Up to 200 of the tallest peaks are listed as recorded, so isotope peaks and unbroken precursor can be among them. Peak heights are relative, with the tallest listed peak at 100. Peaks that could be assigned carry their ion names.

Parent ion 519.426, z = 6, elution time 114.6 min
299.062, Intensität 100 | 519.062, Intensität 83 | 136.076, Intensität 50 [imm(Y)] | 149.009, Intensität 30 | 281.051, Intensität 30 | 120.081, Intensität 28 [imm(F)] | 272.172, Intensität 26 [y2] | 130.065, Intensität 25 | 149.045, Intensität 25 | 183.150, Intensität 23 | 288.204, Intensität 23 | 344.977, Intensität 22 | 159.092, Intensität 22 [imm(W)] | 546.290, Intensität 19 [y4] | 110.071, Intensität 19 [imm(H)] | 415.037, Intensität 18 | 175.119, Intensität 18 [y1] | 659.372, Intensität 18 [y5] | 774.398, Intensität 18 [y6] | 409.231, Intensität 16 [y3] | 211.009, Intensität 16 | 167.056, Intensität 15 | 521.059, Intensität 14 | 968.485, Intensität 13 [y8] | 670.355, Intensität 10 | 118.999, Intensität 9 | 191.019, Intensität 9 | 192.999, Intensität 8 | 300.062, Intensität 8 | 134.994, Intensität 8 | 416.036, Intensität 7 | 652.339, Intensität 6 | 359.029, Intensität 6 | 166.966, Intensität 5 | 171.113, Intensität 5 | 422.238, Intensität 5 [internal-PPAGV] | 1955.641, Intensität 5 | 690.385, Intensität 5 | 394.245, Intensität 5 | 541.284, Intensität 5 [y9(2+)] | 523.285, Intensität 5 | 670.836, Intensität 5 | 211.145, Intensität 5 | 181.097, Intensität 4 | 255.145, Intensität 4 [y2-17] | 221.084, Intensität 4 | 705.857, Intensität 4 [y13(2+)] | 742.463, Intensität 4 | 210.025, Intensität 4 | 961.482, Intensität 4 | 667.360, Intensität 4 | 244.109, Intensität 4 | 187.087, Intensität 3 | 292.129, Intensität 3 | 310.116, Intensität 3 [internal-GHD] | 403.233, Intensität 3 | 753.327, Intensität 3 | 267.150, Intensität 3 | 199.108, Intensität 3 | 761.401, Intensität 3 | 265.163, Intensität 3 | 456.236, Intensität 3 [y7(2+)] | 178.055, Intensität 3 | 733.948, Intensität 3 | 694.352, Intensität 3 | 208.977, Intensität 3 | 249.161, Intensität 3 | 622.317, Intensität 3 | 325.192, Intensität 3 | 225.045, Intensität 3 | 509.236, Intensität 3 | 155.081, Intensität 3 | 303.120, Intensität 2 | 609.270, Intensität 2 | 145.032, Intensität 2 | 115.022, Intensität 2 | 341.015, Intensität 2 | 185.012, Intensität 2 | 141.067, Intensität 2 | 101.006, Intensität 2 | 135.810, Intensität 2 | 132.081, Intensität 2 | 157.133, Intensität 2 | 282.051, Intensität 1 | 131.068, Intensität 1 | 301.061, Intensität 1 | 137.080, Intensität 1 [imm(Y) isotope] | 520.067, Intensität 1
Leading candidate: (+28.03)-TPPAGVFYQGWSATPIANGSLGHDIHHPR, probability 0.40 / another sequence or form, probability 0.60
Neutral mass: 3110.512 Da

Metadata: The sample was digested using trypsin. The measurements were made on Q Exactive HF.